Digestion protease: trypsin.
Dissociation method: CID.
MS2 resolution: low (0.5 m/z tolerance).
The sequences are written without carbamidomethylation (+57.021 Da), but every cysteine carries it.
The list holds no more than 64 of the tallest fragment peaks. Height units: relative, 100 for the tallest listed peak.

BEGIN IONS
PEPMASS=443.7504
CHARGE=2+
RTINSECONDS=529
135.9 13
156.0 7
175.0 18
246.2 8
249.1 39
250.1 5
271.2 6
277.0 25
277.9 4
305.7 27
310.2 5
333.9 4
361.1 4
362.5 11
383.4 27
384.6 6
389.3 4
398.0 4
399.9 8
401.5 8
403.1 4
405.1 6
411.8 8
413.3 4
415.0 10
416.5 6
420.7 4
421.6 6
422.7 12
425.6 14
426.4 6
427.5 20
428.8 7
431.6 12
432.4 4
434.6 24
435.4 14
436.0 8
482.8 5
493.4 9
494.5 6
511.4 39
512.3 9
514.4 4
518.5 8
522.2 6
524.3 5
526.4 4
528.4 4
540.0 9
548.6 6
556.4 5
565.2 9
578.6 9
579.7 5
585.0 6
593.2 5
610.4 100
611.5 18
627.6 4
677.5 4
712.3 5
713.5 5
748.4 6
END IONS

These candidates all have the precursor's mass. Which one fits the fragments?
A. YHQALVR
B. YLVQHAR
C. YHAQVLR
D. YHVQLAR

Option B.

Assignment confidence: high
Fragment annotation: y(1) +R at 175.0, y(2) +A at 246.2, y(3) +H at 383.4, y(4) +Q at 511.4, y(5) +V at 610.4, y(5)^2 at 305.7, y(6)^2 +L at 362.5, b(2) +YL at 277.0, b(6) at 712.3, a(2) at 249.1, y(3)+i at 384.6, y(4)+i at 512.3, y(5)+i at 611.5